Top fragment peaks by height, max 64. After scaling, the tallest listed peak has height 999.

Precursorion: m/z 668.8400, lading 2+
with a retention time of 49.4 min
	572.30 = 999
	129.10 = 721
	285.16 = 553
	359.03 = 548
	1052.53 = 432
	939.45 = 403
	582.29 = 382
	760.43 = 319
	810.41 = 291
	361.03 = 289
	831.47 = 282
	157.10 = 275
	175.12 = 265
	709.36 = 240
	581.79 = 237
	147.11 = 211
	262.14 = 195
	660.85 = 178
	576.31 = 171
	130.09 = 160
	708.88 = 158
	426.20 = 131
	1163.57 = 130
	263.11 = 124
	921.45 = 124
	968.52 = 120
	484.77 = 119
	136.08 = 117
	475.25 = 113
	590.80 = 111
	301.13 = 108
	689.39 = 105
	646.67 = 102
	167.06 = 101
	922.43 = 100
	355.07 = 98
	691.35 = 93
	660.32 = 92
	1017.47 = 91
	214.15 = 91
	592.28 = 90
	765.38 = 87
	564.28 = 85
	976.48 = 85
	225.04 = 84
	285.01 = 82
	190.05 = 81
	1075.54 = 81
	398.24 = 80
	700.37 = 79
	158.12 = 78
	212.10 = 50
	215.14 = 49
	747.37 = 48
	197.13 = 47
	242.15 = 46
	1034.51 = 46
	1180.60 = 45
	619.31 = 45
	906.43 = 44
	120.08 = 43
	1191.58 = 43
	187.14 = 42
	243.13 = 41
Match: GVQLQ[Deamidated]THPNVDK
Match confidence: good
Explained intensity: 59% | From protein: Coatomer subunit delta (ARCN1, P48444) | Position in protein: 324-335 | Residues whose order the peaks leave open: G1-V2
Fragment annotation:
- 572.30: y5
- 129.10: a2
- 285.16: b3
- 1052.53: y9
- 939.45: y8
- 582.29: y10-NH3^2+
- 810.41: y7
- 157.10: b2
- 709.36: y6
- 581.79: y10-H2O^2+
- 147.11: y1
- 262.14: y2
- 130.09: y1-NH3
- 426.20: internal PNVD
- 1163.57: y10-NH3
- 921.45: y8-H2O
- 475.25: y4
- 590.80: y10^2+
- 691.35: y6-H2O
- 214.15: internal QL-CO
- 765.38: b7
- 976.48: b9
- 398.24: b4
- 212.10: internal PN
- 215.14: internal LQ[Deamidated]-CO
- 747.37: b7-H2O
- 242.15: internal QL
- 1034.51: y9-H2O
- 1180.60: y10
- 243.13: internal LQ[Deamidated]

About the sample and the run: The origin of the sample is Homo sapiens. Sample details: run type: fraction series; strain: HEK293; material: cells; dose: 250 µg peptide; fraction: 06. Protein digestion was performed with trypsin. Spectra were acquired by HCD fragmentation.